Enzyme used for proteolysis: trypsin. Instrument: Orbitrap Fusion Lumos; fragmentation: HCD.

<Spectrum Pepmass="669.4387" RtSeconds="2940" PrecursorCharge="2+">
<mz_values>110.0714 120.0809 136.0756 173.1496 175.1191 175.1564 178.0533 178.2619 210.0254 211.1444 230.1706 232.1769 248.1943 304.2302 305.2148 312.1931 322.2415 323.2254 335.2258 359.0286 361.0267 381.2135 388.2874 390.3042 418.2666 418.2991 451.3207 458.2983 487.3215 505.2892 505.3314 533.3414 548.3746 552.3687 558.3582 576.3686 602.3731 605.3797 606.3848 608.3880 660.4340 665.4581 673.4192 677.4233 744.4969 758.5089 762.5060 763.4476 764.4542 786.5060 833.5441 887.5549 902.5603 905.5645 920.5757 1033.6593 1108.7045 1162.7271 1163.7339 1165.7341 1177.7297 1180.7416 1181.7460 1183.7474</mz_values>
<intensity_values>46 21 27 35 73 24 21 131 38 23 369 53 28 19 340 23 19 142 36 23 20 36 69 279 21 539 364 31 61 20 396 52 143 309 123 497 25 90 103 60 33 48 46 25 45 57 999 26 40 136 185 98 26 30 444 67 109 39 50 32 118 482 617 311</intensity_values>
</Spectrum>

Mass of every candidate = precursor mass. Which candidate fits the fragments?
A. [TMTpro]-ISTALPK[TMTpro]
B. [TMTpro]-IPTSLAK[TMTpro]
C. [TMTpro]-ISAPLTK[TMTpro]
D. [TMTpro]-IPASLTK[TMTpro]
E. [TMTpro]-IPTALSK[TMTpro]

Candidate C. b and y ions matched in the spectrum: 9 for A, 4 for B, 12 for C, 8 for D and 4 for E.

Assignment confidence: very strong, 99%
Marked peaks:
internal PL	211.1444
cleaved tag	305.2148
internal PLT	312.1931
a1	390.3042
b1	418.2991
y1	451.3207
b2-H2O	487.3215
b2	505.3314
a3	548.3746
y2	552.3687
b3-H2O	558.3582
b3	576.3686
precursor-H2O++	660.4340
y3	665.4581
b4	673.4192
y4-H2O	744.4969
a5	758.5089
y4	762.5060
b5	786.5060
y5	833.5441
b6	887.5549
y6-H2O	902.5603
y6	920.5757